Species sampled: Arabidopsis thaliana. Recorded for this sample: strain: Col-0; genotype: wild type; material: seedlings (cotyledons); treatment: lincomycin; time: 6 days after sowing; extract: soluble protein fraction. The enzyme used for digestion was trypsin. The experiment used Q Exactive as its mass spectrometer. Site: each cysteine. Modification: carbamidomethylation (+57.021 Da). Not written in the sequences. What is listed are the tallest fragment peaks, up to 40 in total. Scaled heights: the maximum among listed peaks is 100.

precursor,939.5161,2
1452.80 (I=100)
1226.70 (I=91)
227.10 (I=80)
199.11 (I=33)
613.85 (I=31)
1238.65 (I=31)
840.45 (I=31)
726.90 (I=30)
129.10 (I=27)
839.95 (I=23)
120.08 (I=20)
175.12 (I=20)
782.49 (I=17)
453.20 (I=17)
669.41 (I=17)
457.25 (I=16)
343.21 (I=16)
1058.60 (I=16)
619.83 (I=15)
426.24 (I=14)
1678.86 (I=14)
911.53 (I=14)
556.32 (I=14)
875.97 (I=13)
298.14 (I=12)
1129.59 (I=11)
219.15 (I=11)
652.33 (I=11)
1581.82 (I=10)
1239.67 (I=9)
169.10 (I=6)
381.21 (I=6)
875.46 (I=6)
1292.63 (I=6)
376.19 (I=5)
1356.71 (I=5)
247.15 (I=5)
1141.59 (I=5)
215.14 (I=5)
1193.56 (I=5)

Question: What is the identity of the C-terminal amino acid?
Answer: The residue is arginine (R).

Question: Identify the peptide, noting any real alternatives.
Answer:
* KAPEPEPAFEILVNPAR	confident

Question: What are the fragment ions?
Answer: 120.08 = immonium F, 169.10 = int AP, 175.12 = y(1), 199.11 = int PE-28, 227.10 = int PE, 298.14 = int APE, 343.21 = y(3), 426.24 = b(4), 453.20 = int PEPE, 457.25 = y(4), 556.32 = y(5), 613.85 = y(11)(2+), 652.33 = b(6), 669.41 = y(6), 726.90 = y(13)(2+), 782.49 = y(7), 839.95 = y(15)(2+), 840.45 = y(15)(2+) isotope, 875.46 = y(16)(2+), 911.53 = y(8), 1058.60 = y(9), 1226.70 = y(11), 1452.80 = y(13), 1581.82 = y(14), 1678.86 = y(15)

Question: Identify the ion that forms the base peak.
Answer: What appears at m/z 1452.80 is y(13), namely the last 13 residues (PEPAFEILVNPAR), charge 1+.